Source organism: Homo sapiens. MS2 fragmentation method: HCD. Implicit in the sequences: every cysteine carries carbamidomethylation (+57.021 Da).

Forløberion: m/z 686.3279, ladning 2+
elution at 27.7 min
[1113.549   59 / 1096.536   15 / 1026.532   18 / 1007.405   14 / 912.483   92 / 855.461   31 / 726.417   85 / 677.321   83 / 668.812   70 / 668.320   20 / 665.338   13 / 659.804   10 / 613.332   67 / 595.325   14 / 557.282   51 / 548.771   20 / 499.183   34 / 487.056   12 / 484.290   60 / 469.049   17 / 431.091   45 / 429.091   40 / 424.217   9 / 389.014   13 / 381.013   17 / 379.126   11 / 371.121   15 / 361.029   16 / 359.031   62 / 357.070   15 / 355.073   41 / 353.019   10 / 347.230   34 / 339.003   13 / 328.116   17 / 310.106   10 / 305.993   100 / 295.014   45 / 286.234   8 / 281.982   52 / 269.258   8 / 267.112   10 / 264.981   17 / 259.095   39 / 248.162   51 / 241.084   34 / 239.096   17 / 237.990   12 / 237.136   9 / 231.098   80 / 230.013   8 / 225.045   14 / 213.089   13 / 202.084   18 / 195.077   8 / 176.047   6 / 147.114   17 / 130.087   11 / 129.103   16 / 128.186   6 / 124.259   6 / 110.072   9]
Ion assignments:
- immonium H, 110.072
- y1-H2O, 129.103
- y1-NH3, 130.087
- y1, 147.114
- int(SN), 202.084
- a2, 231.098
- int(HV), 237.136
- b2-H2O, 241.084
- y2, 248.162
- b2, 259.095
- int(EH), 267.112
- b3-H2O, 328.116
- y3, 347.230
- y4, 484.290
- b5-H2O, 499.183
- y10-NH3 2+, 548.771
- y10 2+, 557.282
- y5-H2O, 595.325
- y5, 613.332
- p-H2O 2+, 677.321
- y6, 726.417
- y7, 855.461
- y8, 912.483
- b9-H2O, 1007.405
- y9, 1026.532
- y10-NH3, 1096.536
- y10, 1113.549
Ranked matches:
1. Q[Deamidated]ESNGEIEHVTK (99%)
PTMs: deamidation on Q1
Molecular formula: C56H90N16O24
Matched intensity: 56%
Bonds covered: 10 of 11
Protein match: Condensin-2 complex subunit D3 (NCAPD3, P42695)
Protein's organism: Homo sapiens
Precursor neutral mass: 1370.641 Da